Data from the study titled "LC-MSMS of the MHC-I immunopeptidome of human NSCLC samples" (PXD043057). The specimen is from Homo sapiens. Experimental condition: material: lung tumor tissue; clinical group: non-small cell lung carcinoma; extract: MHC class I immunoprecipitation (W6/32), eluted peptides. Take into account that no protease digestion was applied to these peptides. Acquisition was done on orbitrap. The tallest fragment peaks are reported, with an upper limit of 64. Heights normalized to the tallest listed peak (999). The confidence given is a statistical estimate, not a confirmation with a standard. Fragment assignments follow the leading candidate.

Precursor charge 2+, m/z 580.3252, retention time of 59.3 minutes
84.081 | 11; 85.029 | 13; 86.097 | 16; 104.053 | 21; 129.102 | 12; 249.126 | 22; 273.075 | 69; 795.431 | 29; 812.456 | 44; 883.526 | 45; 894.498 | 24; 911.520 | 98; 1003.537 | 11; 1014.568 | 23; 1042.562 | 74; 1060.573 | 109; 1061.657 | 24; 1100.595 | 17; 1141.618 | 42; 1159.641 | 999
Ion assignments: 249.126 [y2+ +MV]; 1003.537 [y9+]; 812.456 [b7+]; 911.520 [b8+ +V]; 1042.562 [b9+ +M]; 795.431 [b7-NH3+]; 894.498 [b8-NH3+]; 883.526 [a8+]; 1014.568 [a9+]; 1159.641 [p+]; 104.053 [imm(M)]
Suggested sequence: RPRATVMVMV
Assignment confidence: 90%
Molecular formula: C49H90N16O12S2 | Precursor error: -0.6 ppm | Explained intensity: 82% | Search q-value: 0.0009 | Protein match: Renin receptor (ATP6AP2, O75787) | Protein's organism: Homo sapiens | Residues whose order the peaks leave open: P2-M7